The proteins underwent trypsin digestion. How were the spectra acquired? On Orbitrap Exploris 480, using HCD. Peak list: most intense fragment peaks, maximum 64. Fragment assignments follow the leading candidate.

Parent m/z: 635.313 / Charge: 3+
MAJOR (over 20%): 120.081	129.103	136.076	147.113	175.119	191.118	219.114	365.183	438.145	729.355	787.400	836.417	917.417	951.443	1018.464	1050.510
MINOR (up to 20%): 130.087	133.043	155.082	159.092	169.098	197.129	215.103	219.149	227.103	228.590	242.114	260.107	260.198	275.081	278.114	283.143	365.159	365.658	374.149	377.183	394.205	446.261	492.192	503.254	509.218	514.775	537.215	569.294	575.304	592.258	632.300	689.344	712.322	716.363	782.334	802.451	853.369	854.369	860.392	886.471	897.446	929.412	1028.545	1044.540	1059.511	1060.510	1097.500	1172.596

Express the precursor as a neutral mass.
In daltons, 1902.917, from (m/z − 1.00728) × 3.

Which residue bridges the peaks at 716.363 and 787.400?
gap=71.037; residue=alanine (A); residue mass=71.037

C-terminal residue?
Residue: arginine (R).

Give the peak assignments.
120.081 → immonium F
175.119 → y(1)
227.103 → b(2)-NH3
365.183 → y(6)^2
394.205 → b(7)^2
503.254 → y(4)
569.294 → b(5)
632.300 → y(5)
712.322 → y(6)-NH3
716.363 → b(6)
729.355 → y(6)
787.400 → b(7)
860.392 → y(7)
886.471 → b(8)
917.417 → y(8)
1018.464 → y(9)
1044.540 → b(10)

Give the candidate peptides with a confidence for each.
DKEPVFAVTGMPENVDR (almost certain, 99%)

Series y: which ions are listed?
y1, y4, y5, y6, y7, y8 and y9.

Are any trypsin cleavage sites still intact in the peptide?
Cleavage did not occur after K2; the total is 1.

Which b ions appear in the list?
b5, b6, b7, b8 and b10.

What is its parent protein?
RNA-binding protein MEX3D (MEX3D, Q86XN8), residues 313 to 329.